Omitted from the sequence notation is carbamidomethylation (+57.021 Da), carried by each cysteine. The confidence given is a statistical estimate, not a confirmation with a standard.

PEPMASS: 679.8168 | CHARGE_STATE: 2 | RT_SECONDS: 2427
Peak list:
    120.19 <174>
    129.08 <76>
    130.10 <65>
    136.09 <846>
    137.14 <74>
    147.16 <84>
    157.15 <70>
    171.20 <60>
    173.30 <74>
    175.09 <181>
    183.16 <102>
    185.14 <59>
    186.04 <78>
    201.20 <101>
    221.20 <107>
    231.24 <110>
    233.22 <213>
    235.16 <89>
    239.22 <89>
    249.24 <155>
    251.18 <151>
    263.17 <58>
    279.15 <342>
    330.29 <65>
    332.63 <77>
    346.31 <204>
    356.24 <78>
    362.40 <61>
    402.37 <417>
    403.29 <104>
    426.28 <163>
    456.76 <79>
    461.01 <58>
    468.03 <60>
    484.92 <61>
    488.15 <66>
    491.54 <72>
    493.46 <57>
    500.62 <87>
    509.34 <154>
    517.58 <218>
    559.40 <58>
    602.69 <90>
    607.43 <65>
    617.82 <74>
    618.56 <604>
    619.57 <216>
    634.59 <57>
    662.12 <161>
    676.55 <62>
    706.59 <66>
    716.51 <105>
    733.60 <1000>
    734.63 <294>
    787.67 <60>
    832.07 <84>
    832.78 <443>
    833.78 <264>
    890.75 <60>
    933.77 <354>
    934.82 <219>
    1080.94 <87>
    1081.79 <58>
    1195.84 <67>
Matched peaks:
175.09 → y1 +R
402.37 → y4 +GGL
517.58 → y5 +N[+0.9840]
618.56 → y6 +T
733.60 → y7 +N[+0.9840]
832.78 → y8 +V
933.77 → y9 +T
1080.94 → y10 +F
1195.84 → y11 +D
279.15 → b2 +YD
426.28 → b3 +F
716.51 → y7-NH3
509.34 → b4-H2O
251.18 → a2
120.19 → F immonium
403.29 → y4 13C
619.57 → y6 13C
734.63 → y7 13C
833.78 → y8 13C
934.82 → y9 13C
1081.79 → y10 13C
Leading candidate: YDFTVN[+0.9840]TN[+0.9840]GGLR
Confidence in the match: probable, 95%
Could also be: nothing close
Mods: deamidation on N6 and deamidation on N8 | Formula: C59H87N15O22 | Calculated mass: 1357.6150 Da | Precursor mass error: +3.0 ppm | Bonds covered: 9 of 11

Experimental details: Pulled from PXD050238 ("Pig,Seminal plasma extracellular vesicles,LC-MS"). Sample source (organism): Sus scrofa domesticus. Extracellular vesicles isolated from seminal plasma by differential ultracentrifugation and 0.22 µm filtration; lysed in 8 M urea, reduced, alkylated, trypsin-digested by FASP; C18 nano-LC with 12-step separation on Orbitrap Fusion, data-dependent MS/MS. Protease for the digest: trypsin. Acquired on Orbitrap Fusion with HCD. MS2 resolution: low (0.5 m/z tolerance).